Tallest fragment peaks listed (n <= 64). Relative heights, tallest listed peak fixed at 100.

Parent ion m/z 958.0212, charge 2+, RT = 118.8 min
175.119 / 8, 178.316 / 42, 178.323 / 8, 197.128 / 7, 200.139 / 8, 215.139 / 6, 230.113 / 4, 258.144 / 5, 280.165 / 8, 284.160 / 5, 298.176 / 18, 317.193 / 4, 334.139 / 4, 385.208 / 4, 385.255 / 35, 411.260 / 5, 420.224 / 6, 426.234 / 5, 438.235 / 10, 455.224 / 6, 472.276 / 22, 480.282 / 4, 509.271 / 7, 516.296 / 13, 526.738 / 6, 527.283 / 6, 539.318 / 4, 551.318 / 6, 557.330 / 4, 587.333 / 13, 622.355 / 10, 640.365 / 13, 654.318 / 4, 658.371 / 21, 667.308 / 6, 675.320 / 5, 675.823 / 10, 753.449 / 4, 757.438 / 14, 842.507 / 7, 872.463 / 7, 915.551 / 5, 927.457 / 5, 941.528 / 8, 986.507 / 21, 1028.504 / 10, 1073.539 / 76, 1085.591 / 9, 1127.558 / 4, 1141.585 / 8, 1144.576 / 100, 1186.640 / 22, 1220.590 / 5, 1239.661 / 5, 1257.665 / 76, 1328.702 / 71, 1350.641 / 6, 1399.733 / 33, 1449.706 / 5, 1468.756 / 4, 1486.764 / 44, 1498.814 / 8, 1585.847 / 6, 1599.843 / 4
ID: LTTLSAALASNDVAAMPIR (99%)
Formula: C82H143N23O27S | Precursor mass error: +1.8 ppm | Intensity explained: 66% | Bond coverage: 16 of 18 | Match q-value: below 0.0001
Fragment assignments: {"y11": 1144.576, "y10": 1073.539, "b13": 1257.665, "b14": 1328.702, "y15": 1486.764, "y3": 385.255, "b15": 1399.733, "b7": 658.371, "y9": 986.507, "b3-H2O": 298.176, "y7": 757.438, "b7-H2O": 640.365, "b6": 587.333, "b5": 516.296, "y1": 175.119, "b2-H2O": 197.128, "y8": 872.463, "b2": 215.139, "b13-H2O": 1239.661, "b4-H2O": 411.260, "internal SAA": 230.113, "y15-H2O": 1468.756, "b8-H2O": 753.449, "y11-NH3": 1127.558, "y16": 1599.843}

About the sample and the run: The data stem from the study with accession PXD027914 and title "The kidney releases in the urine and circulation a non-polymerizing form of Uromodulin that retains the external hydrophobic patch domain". Experimental condition: organism: Homo sapiens; method: Orbitrap Fusion Lumos, trypsin digest, EThcD. Protease used: trypsin. The experiment used HCD for fragmentation.